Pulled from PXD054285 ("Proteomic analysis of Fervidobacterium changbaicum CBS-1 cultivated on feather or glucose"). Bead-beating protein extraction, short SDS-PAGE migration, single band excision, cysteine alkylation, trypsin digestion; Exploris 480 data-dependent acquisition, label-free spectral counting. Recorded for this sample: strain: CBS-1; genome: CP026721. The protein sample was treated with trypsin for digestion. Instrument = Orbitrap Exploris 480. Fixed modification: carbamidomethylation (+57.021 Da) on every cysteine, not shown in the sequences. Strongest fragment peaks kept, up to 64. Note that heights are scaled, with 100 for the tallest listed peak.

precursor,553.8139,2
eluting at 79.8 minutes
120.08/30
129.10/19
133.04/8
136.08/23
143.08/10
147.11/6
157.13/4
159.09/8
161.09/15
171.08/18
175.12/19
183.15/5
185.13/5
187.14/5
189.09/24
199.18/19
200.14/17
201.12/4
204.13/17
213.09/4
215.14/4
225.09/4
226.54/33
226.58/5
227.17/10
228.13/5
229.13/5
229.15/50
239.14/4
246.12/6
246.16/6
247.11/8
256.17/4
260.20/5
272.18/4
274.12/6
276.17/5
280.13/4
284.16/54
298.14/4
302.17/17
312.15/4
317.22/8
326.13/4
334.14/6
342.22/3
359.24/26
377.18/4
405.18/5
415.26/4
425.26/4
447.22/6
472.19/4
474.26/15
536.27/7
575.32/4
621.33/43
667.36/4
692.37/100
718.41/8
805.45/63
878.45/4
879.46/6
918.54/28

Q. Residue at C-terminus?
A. Arginine (R)

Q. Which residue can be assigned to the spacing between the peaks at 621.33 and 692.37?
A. The gap amounts to 71.04; the matching residue is alanine (A) at residue mass 71.04.

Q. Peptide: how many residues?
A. Length: 10 residues.

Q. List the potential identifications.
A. STLLAFDIAR (prob. 99%)

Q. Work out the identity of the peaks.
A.
120.08: imm. F
157.13: internal-LA-CO
161.09: a(2)
171.08: b(2)-H2O
175.12: y(1)
185.13: internal-LA
187.14: internal-TL-CO
189.09: b(2)
199.18: internal-LL-CO
215.14: internal-TL
227.17: internal-LL
229.13: y(2)-NH3
246.16: y(2)
284.16: b(3)-H2O
302.17: b(3)
334.14: internal-AFD
342.22: y(3)-NH3
359.24: y(3)
415.26: b(4)
447.22: internal-LAFD
474.26: y(4)
621.33: y(5)
692.37: y(6)
805.45: y(7)
918.54: y(8)

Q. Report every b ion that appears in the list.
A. b2, b3 and b4.